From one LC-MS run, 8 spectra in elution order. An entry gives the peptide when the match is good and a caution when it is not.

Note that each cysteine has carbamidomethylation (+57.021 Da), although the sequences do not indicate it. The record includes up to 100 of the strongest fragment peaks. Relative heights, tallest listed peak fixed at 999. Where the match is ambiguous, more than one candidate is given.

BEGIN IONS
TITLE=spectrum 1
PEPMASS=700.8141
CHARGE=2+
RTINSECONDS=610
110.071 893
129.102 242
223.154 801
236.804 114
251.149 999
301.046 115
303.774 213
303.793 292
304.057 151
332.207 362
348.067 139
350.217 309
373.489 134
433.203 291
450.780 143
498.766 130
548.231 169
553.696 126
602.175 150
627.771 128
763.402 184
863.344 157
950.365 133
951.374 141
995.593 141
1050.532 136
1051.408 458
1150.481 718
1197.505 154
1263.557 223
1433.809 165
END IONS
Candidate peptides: {"HLVTSADEN(+0.98)NDGK": 0.95}
Modifications: deamidation on N9
Matched intensity: 73%
Cleavages seen: 9 of 12
Observed mass: 1399.614 Da
Residues whose order the peaks leave open: A6-E8, N10-D11
Labelled peaks:
- 251.149: b(2)+
- 110.071: immonium H
- 223.154: a(2)+
- 1150.481: y(11)+
- 1051.408: y(10)+
- 332.207: b(3)-H2O+
- 350.217: b(3)+
- 433.203: y(4)+
- 129.102: y(1)-H2O+
- 1263.557: y(12)+
- 548.231: y(5)+
- 863.344: y(8)+
- 1197.505: b(11)+
- 951.374: y(9)+ M+1
- 950.365: y(9)+
- 627.771: b(12)++

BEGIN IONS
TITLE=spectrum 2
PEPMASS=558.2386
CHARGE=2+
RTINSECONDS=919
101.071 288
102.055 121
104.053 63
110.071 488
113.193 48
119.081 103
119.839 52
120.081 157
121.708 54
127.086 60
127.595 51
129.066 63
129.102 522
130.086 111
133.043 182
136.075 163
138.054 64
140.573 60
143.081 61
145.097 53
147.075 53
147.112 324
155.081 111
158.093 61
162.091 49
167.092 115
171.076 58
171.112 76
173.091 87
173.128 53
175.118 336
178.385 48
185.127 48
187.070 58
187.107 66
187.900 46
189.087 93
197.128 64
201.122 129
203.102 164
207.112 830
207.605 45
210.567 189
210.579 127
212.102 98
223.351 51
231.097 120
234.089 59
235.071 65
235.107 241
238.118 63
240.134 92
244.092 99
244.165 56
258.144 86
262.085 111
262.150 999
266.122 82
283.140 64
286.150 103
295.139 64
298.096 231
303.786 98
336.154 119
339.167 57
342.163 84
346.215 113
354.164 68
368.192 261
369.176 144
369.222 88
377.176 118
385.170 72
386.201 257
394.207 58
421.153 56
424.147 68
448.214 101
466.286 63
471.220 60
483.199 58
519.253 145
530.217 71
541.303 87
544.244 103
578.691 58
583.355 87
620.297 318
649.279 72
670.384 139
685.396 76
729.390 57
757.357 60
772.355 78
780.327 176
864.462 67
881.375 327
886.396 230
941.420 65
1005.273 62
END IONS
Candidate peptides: {"SFTCTAAN(+0.98)SR": 0.99}
Modifications: deamidation on N8
Matched intensity: 32%
Cleavages seen: 8 of 9
Observed mass: 1114.463 Da
Residues whose order the peaks leave open: S1-F2
Labelled peaks:
- 262.150: y(2)+
- 207.112: a(2)+
- 175.118: y(1)+
- 881.375: y(8)+
- 620.297: y(6)+
- 235.107: b(2)+
- 133.043: immonium C(cam)
- 780.327: y(7)+
- 120.081: immonium F
- 519.253: y(5)+
- 336.154: b(3)+
- 377.176: y(3)+
- 448.214: y(4)+
- 158.093: y(1)-NH3+

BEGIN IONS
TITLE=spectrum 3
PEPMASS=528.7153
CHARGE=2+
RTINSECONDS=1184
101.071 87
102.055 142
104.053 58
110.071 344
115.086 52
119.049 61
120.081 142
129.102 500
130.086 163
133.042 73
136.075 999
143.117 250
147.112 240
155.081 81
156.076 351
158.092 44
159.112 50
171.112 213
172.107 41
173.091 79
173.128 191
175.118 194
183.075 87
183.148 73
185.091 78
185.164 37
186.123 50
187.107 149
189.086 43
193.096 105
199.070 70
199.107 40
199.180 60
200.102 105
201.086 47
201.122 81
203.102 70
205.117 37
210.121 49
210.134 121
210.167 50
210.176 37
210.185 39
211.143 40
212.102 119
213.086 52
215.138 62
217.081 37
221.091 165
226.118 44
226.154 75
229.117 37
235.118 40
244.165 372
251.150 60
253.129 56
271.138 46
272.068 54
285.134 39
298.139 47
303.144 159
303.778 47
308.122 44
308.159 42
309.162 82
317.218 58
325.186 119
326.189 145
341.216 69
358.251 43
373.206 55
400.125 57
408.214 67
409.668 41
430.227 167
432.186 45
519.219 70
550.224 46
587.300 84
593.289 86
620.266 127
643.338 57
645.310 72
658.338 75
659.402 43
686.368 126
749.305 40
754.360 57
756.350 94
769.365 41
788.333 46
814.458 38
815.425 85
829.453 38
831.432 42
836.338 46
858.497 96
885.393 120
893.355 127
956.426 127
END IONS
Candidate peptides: {"YGSETSEFH": 0.99}
Modifications: none
Matched intensity: 29%
Cleavages seen: 8 of 8
Observed mass: 1055.416 Da
Residues whose order the peaks leave open: none
Labelled peaks:
- 136.075: immonium Y
- 156.076: y(1)+
- 110.071: immonium H
- 221.091: b(2)+
- 303.144: y(2)+
- 120.081: immonium F
- 102.055: immonium E
- 620.266: y(5)+
- 893.355: y(8)+
- 193.096: a(2)+
- 519.219: y(4)+
- 836.338: y(7)+
- 432.186: y(3)+
- 308.122: b(3)+
- 409.668: y(7)-H2O++
- 749.305: y(6)+
- 285.134: y(2)-H2O+

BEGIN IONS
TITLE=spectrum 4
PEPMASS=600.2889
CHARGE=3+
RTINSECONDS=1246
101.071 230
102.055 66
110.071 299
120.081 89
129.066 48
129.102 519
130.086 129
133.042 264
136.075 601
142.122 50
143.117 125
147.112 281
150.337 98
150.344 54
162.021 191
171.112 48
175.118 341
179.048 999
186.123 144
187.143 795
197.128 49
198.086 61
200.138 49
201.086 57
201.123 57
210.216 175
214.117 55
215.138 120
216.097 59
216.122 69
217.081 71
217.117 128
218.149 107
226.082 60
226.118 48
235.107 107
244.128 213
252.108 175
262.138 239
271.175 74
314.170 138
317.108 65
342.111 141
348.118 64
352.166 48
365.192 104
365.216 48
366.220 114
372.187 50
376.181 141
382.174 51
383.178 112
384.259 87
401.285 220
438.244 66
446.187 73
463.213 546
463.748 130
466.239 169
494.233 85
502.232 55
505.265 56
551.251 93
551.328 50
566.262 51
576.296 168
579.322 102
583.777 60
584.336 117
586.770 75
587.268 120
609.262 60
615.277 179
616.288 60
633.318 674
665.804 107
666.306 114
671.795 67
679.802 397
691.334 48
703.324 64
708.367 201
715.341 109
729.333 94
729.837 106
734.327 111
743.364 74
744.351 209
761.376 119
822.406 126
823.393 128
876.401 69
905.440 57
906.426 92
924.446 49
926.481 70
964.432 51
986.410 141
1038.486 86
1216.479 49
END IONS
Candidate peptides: {"TINHLENTN(+0.98)QGLSNDK": 0.75, "TINHLEN(+0.98)TNQGLSNDK": 0.20}
Localization is not certain.
Observed mass: 1797.845 Da
Labelled peaks (best match):
- 187.143: a(2)+
- 633.318: y(6)+
- 463.213: y(4)+
- 129.102: y(1)-H2O+
- 110.071: immonium H
- 147.112: y(1)+
- 262.138: y(2)+
- 101.071: immonium Q
- 244.128: y(2)-H2O+
- 744.351: y(7)-NH3+
- 708.367: b(6)+
- 466.239: b(4)+
- 576.296: y(5)+
- 376.181: y(3)+
- 130.086: y(1)-NH3+
- 822.406: b(7)+
- 215.138: b(2)+
- 761.376: y(7)+
- 365.192: INH internal
- 579.322: b(5)+
- 906.426: b(8)-NH3+
- 1038.486: b(9)+
- 494.233: NHLE internal
- 743.364: y(7)-H2O+
- 446.187: y(4)-NH3+
- 876.401: y(8)+
- 438.244: a(4)+
- 102.055: immonium E
- 317.108: SND internal
- 616.288: y(6)-NH3+
- 583.777: b(10)++
- 905.440: b(8)-H2O+
- 372.187: y(7)-H2O++
- 551.328: a(5)+
- 197.128: b(2)-H2O+
- 691.334: b(6)-NH3+

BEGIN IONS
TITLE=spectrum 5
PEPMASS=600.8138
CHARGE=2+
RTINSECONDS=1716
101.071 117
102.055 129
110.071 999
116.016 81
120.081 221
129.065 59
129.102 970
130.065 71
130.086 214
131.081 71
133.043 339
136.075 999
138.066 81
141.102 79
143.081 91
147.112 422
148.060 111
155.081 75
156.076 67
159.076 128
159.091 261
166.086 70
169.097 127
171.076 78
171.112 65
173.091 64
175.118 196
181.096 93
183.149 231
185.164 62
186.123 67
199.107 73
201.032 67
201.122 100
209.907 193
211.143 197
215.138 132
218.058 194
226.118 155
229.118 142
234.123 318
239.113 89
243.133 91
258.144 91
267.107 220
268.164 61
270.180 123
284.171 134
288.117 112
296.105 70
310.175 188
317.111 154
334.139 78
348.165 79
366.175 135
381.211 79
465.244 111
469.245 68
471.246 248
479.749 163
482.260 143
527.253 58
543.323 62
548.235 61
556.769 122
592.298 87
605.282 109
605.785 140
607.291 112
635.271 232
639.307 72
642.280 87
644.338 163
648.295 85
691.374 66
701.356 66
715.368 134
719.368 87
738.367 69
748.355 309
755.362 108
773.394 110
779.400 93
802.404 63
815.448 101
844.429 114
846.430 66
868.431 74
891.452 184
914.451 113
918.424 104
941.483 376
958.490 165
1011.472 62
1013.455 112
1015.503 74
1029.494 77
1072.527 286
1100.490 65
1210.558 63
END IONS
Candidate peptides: {"KGFDSAITAYK": 0.99}
Modifications: none
Matched intensity: 29%
Cleavages seen: 7 of 10
Observed mass: 1199.613 Da
Residues whose order the peaks leave open: D4-I7
Labelled peaks:
- 136.075: immonium Y
- 129.102: y(1)-H2O+
- 147.112: y(1)+
- 1072.527: y(10)+
- 120.081: immonium F
- 130.086: y(1)-NH3+
- 310.175: y(2)+
- 891.452: b(9)+
- 482.260: y(4)+
- 169.097: b(2)-NH3+
- 719.368: b(7)+
- 592.298: precursor-NH3++
- 381.211: y(3)+
- 868.431: y(8)+
- 1015.503: y(9)+
- 186.123: b(2)+
- 691.374: a(7)+
- 701.356: b(7)-H2O+
- 802.404: b(8)-H2O+

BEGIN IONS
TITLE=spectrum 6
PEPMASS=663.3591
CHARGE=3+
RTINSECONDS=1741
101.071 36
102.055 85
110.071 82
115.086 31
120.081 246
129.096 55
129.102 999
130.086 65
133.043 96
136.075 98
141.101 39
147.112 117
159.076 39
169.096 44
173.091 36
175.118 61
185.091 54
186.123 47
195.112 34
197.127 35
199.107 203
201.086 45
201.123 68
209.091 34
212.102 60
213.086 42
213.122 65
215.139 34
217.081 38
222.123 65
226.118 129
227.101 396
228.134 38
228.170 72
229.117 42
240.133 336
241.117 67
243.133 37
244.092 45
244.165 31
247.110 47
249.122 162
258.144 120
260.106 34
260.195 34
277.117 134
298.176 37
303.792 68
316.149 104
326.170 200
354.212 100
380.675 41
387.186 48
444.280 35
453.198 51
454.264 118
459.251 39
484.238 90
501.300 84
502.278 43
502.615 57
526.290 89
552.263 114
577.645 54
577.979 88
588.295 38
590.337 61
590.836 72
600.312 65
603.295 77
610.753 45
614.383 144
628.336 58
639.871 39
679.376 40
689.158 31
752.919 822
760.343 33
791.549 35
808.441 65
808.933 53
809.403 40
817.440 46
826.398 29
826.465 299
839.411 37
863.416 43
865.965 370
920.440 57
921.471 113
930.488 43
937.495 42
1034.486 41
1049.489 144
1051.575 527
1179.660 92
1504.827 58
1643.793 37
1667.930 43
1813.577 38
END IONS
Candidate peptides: unknown
Observed mass: 1987.055 Da

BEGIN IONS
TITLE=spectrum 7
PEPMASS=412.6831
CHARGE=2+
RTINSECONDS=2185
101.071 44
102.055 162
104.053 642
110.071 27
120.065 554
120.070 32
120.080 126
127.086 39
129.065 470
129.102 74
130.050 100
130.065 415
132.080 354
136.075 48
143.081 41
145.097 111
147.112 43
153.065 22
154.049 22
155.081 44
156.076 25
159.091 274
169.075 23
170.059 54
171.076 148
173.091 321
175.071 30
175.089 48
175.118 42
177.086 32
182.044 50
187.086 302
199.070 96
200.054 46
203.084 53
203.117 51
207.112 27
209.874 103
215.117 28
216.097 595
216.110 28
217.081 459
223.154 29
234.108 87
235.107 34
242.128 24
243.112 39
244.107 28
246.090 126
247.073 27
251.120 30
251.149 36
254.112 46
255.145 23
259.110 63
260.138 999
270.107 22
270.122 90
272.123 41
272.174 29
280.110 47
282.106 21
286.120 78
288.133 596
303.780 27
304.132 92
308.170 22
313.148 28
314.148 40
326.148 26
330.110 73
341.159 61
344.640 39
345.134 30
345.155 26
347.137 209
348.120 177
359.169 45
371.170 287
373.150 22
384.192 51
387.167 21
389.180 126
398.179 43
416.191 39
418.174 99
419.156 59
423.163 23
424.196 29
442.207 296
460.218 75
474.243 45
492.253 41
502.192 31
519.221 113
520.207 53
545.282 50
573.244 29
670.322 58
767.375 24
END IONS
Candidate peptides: {"TWTAMNT": 0.98}
Modifications: none
Matched intensity: 62%
Cleavages seen: 5 of 6
Observed mass: 823.352 Da
Residues whose order the peaks leave open: T1-W2
Labelled peaks:
- 260.138: a(2)+
- 104.053: immonium M
- 288.133: b(2)+
- 216.097: y(2)-H2O+
- 120.065: y(1)+
- 217.081: y(2)-NH3+
- 173.091: TA internal
- 442.207: b(4)-H2O+
- 371.170: b(3)-H2O+
- 159.091: immonium W
- 347.137: y(3)-H2O+
- 348.120: y(3)-NH3+
- 102.055: y(1)-H2O+
- 246.090: MN internal
- 389.180: b(3)+
- 519.221: y(5)-H2O+
- 145.097: TA-CO internal
- 418.174: y(4)-H2O+
- 304.132: TAM internal
- 270.122: b(2)-H2O+
- 234.108: y(2)+
- 286.120: TAM-H2O internal
- 460.218: b(4)+
- 341.159: WTA-H2O internal
- 419.156: y(4)-NH3+
- 203.084: AM internal
- 520.207: y(5)-NH3+
- 175.089: AM-CO internal
- 359.169: WTA internal
- 155.081: TA-H2O internal
- 573.244: b(5)-H2O+

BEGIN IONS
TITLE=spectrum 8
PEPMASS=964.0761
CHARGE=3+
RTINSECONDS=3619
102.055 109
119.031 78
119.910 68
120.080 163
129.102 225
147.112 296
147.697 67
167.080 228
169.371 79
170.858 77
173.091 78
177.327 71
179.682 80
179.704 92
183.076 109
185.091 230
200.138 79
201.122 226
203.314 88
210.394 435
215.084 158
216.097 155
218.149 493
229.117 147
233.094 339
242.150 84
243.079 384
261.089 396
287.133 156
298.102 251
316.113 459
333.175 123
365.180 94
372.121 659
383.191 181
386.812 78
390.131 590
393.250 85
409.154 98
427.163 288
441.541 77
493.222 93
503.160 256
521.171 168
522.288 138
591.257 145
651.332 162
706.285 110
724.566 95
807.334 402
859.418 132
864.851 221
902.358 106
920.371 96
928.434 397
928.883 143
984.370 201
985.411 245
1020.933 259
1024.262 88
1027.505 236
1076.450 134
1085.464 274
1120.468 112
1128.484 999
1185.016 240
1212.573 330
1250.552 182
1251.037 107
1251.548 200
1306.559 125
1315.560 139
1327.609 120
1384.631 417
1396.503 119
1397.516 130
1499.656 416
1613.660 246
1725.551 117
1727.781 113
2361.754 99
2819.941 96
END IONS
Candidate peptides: {"EMEMISQALQN(+0.98)PNRFDYDDEEDAK with an M+1 precursor": 0.90}
Modifications: deamidation on N11
Matched intensity: 57%
Cleavages seen: 15 of 23
Observed mass: 2889.206 Da (M+1 peak)
Residues whose order the peaks leave open: E1-M2, S6-Q7, P12-D16, Y17-D18
Labelled peaks:
- 1128.484: y(19)++
- 372.121: b(3)-H2O+
- 390.131: b(3)+
- 218.149: y(2)+
- 316.113: EDA internal
- 807.334: y(13)++
- 261.089: b(2)+
- 243.079: b(2)-H2O+
- 233.094: a(2)+
- 147.112: y(1)+
- 1020.933: y(17)++
- 503.160: b(4)-H2O+
- 298.102: EDA-H2O internal
- 1613.660: y(13)+
- 985.411: y(16)++
- 1185.016: y(20)++
- 201.122: y(2)-NH3+
- 129.102: y(1)-H2O+
- 864.851: y(14)++
- 984.370: y(8)+
- 1250.552: y(21)++
- 521.171: b(4)+
- 120.080: immonium F
- 287.133: SQA internal
- 216.097: SQ internal
- 591.257: y(5)+
- 928.883: y(15)++
- 1076.450: y(18)-NH3++
- 1306.559: y(22)-NH3++
- 333.175: y(3)+
- 706.285: y(6)+
- 102.055: a(1)+
- 902.358: b(8)-H2O+
- 920.371: b(8)+
- 242.150: LQ internal
- 200.138: y(2)-H2O+

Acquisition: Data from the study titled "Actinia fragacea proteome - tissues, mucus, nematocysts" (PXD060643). Sample origin: Actinia fragacea. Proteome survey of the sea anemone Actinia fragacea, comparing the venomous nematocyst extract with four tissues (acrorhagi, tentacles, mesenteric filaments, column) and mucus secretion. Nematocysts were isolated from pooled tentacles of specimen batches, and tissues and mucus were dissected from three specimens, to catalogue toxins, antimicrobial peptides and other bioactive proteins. The protease here was trypsin. These are HCD spectra acquired on Q Exactive HF.